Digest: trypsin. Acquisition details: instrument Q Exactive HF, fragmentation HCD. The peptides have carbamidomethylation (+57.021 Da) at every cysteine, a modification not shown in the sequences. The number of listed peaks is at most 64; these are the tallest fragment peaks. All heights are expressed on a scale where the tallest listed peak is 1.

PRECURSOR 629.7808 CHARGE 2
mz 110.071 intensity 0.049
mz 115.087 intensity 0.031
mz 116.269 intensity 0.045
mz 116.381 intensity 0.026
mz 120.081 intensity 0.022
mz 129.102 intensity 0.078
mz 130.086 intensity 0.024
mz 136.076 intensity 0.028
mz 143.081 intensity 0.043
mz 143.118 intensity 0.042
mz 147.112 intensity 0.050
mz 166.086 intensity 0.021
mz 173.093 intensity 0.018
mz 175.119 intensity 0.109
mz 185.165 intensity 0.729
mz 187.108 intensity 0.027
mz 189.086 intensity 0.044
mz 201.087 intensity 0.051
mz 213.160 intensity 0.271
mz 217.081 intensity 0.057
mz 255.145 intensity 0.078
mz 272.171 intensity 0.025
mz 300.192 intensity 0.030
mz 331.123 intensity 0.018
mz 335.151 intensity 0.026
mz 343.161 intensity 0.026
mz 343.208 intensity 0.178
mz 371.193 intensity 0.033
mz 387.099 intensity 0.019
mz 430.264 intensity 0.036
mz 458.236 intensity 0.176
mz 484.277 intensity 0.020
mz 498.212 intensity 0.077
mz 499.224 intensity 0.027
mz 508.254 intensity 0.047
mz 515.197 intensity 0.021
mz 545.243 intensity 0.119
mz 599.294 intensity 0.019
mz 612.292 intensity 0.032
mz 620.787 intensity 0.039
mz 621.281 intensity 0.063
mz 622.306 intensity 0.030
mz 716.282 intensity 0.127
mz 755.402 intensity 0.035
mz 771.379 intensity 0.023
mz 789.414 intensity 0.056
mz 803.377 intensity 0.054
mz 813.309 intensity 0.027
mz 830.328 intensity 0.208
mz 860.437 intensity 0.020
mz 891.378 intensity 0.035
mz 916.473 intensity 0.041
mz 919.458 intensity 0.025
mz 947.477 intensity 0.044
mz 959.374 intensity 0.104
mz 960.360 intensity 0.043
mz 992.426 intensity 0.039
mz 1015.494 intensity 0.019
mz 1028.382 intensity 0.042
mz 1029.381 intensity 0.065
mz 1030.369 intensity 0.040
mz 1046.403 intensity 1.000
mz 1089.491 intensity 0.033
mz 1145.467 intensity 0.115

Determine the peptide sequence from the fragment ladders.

With a charge of 2+, the precursor at m/z 629.7808 amounts to 1257.547 Da as a neutral molecule.

With water plus a proton (19.018) as the starting point, the y ladder from the C-terminus reads:
y1 175.119: +156.101 = R
y2 335.151: +160.032 = C(+57.02)
y3 498.212: +163.061 = Y
y5 716.282: +218.070 = maybe A + M(+15.99), or M + S; order not shown
y6 830.328: +114.046 = N
y7 959.374: +129.046 = E
y8 1046.403: +87.029 = S
y9 1145.467: +99.064 = V
Spacing between the final y ion and MH+: 113.09 = L/I

b series from the N-terminal end, starting value H+ (1.007):
b2 213.160: +212.153 = maybe L/I + V; order not shown
b3 300.192: +87.032 = S

What the steps support is LVSEN<gap 218.070>YCR; they leave the rest open. L stands for leucine or isoleucine, which have the same mass.

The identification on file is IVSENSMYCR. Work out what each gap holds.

218.070 Da is SM, whose residues add up to 218.073.
The whole peptide comes to 1257.548 Da, against 1257.547 measured.

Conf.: 99%
Peak labels:
136.076,imm Y
175.119,y1
185.165,a2
187.108,int. VS
189.086,int. SE-CO
213.160,b2
217.081,int. SE
300.192,b3
331.123,int. SEN
335.151,y2
498.212,y3
515.197,y8-NH3++
612.292,b6-H2O
716.282,y5
813.309,y6-NH3
830.328,y6
959.374,y7
1028.382,y8-H2O
1029.381,y8-NH3
1046.403,y8
1145.467,y9